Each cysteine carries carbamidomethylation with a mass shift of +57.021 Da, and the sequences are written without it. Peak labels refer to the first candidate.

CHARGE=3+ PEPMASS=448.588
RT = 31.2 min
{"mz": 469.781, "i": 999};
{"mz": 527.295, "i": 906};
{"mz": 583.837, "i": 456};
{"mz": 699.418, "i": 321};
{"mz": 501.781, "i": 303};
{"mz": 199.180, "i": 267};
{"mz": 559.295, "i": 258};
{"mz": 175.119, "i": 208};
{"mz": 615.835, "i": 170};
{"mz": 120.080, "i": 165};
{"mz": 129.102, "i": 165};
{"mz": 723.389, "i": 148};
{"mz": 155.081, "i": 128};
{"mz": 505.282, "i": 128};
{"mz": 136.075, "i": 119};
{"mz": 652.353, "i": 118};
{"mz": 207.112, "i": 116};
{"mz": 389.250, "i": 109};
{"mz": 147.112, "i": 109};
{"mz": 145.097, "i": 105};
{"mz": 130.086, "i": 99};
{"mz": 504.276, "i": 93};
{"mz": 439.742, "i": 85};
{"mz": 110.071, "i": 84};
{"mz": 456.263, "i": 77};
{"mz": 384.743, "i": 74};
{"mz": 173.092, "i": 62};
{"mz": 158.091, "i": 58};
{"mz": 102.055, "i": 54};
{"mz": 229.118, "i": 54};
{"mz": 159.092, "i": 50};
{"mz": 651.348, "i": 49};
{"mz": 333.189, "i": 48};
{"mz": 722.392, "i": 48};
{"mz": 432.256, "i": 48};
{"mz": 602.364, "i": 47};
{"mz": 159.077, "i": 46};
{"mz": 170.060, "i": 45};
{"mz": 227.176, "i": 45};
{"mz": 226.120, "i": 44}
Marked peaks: y1 at 175.119 | y3 at 333.189 | y4 at 432.256 | y6 at 602.364 | y7 at 699.418 | y9(2+) at 501.781 | y10(2+) at 559.295 | y11(2+) at 615.835 | b2 at 227.176 | y1-NH3 at 158.091 | y9-CH4SO(2+) at 469.781 | y10-CH4SO(2+) at 527.295 | y11-CH4SO(2+) at 583.837 | a2 at 199.180
ID: IIDM(ox)RPGLVASR - confident
Mods: oxidation on M4
Formula: C57H102N18O17S
Bonds covered: 8 of 11
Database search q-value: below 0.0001
From protein: Ubiquitin, putative (TGME49_248460, A0A125YL83)
Residues: 40-51
Organism: Toxoplasma gondii
Order not fixed by the main ion series: M4-R5, G7-L8, A10-S11

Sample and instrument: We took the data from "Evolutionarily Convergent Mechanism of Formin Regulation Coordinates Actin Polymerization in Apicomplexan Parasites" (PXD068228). Sample from Toxoplasma gondii ME49. Sample details: strain: ME49; extract: in-gel tryptic digest. Digested with trypsin. The experiment used Orbitrap Eclipse as its mass spectrometer.